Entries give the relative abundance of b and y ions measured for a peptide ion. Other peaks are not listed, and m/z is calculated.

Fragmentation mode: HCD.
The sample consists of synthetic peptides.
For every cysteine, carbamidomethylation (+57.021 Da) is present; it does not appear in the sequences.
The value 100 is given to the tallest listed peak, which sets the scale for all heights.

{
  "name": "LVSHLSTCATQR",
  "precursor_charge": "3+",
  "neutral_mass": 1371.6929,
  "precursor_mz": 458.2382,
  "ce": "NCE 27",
  "MZ": [175.119, 202.616, 213.160, 238.135, 275.671, 303.178, 318.150, 319.187, 368.674, 369.711, 404.225, 437.251, 449.726, 475.262, 485.245, 535.769, 537.261, 550.335, 580.777, 630.312, 635.293, 637.367, 736.341, 738.414, 823.373, 898.445, 936.457, 969.482],
  "y": [10, 5, 24, 3, 2, 15, 12, 3, 6, 2, 76, 16, 2, 94, 2, 2, 22, 14, 100, 59, 41, 11, 17, 13, 38, 6, 30, 2],
  "ann": ["y1", "y3++", "b2", "y4++", "b5++", "y2", "y5++", "b6++", "y6++", "b7++", "y3", "b4", "b8++", "y4", "b9++", "b10++", "y9++", "b5", "y10++", "y11++", "y5", "b6", "y6", "b7", "y7", "b8", "y8", "b9"]
}

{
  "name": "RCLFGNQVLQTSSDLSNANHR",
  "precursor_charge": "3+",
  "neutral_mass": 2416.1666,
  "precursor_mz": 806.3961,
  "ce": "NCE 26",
  "MZ": [175.119, 374.682, 406.212, 426.221, 430.223, 438.711, 463.726, 488.245, 497.258, 544.787, 550.758, 577.292, 601.281, 608.816, 611.301, 659.340, 665.311, 698.333, 721.853, 748.356, 803.886, 811.417, 876.414, 926.444, 975.483, 996.484, 1013.476, 1088.567, 1100.508, 1201.556, 1216.625, 1329.614, 1442.698],
  "y": [20, 20, 19, 10, 12, 86, 8, 53, 18, 29, 12, 12, 20, 11, 24, 14, 13, 58, 18, 17, 15, 28, 82, 31, 100, 9, 63, 73, 96, 89, 34, 51, 36],
  "ann": ["y1", "b6++", "y7++", "y3", "b3", "b7++", "y8++", "b8++", "y4", "b9++", "y10++", "b4", "y11++", "b10++", "y5", "b11++", "y12++", "y6", "y13++", "b6", "b14++", "y7", "b7", "y8", "b8", "b18++", "y9", "b9", "y10", "y11", "b10", "y12", "y13"]
}

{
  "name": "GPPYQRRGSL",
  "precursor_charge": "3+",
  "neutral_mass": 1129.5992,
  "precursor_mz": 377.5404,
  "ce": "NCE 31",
  "MZ": [132.102, 155.081, 358.712, 440.243, 488.770],
  "y": [3, 9, 2, 5, 100],
  "ann": ["y1", "b2", "y6++", "y7++", "y8++"]
}

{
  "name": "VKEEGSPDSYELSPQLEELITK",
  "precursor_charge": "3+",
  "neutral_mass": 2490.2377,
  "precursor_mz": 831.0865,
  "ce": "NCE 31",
  "MZ": [147.113, 228.171, 248.160, 357.213, 361.245, 465.214, 474.329, 486.256, 535.808, 579.324, 603.371, 611.267, 630.309, 711.325, 732.414, 842.389, 845.498, 929.421, 973.556, 1070.609, 1092.484, 1157.641, 1221.527, 1270.725, 1399.768, 1421.643],
  "y": [10, 4, 20, 3, 8, 3, 7, 5, 100, 16, 10, 8, 15, 8, 20, 8, 32, 11, 11, 90, 12, 35, 27, 11, 3, 13],
  "ann": ["y1", "b2", "y2", "b3", "y3", "b9++", "y4", "b4", "y9++", "y10++", "y5", "b11++", "b6", "b13++", "y6", "b8", "y7", "b9", "y8", "y9", "b10", "y10", "b11", "y11", "y12", "b13"]
}

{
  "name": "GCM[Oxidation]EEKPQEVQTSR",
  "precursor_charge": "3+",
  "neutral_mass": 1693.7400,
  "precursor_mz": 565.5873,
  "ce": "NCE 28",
  "MZ": [175.119, 218.059, 246.132, 262.151, 295.666, 363.199, 365.095, 472.743, 488.697, 491.257, 494.137, 536.791, 553.218, 590.326, 601.312, 602.752, 623.180, 665.833, 719.368, 739.351, 751.275, 847.427, 944.480, 976.386, 1072.575, 1105.429],
  "y": [1, 23, 1, 1, 1, 6, 4, 12, 1, 15, 2, 13, 3, 9, 12, 1, 3, 27, 6, 100, 1, 2, 20, 1, 1, 2],
  "ann": ["y1", "b2", "y4++", "y2", "y5++", "y3", "b3", "y8++", "b8++", "y4", "b4", "y9++", "b9++", "y5", "y10++", "b10++", "b5", "y11++", "y6", "y12++", "b6", "y7", "y8", "b8", "y9", "b9"]
}

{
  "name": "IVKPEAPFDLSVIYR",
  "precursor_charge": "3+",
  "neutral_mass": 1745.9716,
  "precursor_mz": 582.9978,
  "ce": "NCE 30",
  "MZ": [175.119, 213.160, 338.182, 368.224, 451.266, 499.271, 550.335, 555.303, 555.813, 637.367, 638.387, 703.869, 750.451, 767.917, 865.478, 997.535, 1012.546],
  "y": [16, 21, 16, 18, 50, 11, 44, 10, 8, 100, 57, 10, 25, 13, 33, 31, 8],
  "ann": ["y1", "b2", "y2", "b7++", "y3", "b9++", "y4", "y9++", "b10++", "y5", "b6", "y12++", "y6", "y13++", "y7", "b9", "y8"]
}